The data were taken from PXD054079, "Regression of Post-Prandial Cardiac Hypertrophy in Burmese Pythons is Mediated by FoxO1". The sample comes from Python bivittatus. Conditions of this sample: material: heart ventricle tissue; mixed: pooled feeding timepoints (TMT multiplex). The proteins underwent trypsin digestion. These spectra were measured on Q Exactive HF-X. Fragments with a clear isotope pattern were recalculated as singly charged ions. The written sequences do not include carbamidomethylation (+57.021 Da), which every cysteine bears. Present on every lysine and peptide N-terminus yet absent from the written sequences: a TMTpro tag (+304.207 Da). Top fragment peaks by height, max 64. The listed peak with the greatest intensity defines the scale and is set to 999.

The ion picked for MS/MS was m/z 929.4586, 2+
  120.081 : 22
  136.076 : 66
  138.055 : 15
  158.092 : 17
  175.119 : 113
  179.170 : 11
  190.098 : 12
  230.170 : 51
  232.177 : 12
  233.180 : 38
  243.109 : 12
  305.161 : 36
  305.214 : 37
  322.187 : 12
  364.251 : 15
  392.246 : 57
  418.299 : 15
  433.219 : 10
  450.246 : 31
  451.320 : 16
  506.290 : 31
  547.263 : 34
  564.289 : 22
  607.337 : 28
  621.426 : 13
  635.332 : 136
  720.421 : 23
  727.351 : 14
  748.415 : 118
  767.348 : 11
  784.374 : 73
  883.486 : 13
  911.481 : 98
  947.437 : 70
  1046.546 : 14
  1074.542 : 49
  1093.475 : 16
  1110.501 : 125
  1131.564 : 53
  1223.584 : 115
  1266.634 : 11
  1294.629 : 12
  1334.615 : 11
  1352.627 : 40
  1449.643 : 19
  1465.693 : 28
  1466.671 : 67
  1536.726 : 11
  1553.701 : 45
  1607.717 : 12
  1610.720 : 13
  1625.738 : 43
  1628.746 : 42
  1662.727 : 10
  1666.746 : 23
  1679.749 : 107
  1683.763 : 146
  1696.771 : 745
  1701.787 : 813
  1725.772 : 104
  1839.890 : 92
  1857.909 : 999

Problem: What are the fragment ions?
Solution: 175.119 [y1], 322.187 [y2], 450.246 [y4], 564.289 [y5], 727.351 [y6], 784.374 [y7], 947.437 [y8], 1110.501 [y9], 1223.584 [y10], 1352.627 [y11], 1466.671 [y12], 392.246 [b1], 506.290 [b2], 635.332 [b3], 748.415 [b4], 911.481 [b5], 1074.542 [b6], 1131.564 [b7], 1294.629 [b8], 1465.693 [b10], 1536.726 [b11], 158.092 [y1-NH3], 305.161 [y2-NH3], 433.219 [y4-NH3], 547.263 [y5-NH3], 767.348 [y7-NH3], 1093.475 [y9-NH3], 1334.615 [y11-H2O], 1449.643 [y12-NH3], 364.251 [a1], 607.337 [a3], 720.421 [a4], 883.486 [a5], 1046.546 [a6], 1266.634 [a8], 1857.909 [prec], 243.109 [int(NGA)], 120.081 [imm. F], 136.076 [imm. Y], 305.214 [whole tag]

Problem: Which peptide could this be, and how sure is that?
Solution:
- SNEIYYGYNGAFR - confident

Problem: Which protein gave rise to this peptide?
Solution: Ovotransferrin-like isoform X1 (LOC103064616, A0A9F2WCU5), residues 542 to 554; the same sequence is also encoded elsewhere (other genes: 1).

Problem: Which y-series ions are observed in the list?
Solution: y1, y2, y4, y5, y6, y7, y8, y9, y10, y11 and y12.

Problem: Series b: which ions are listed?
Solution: b1, b2, b3, b4, b5, b6, b7, b8, b10 and b11.

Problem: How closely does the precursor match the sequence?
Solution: The expected m/z is 929.4582, making the error +0.5 ppm.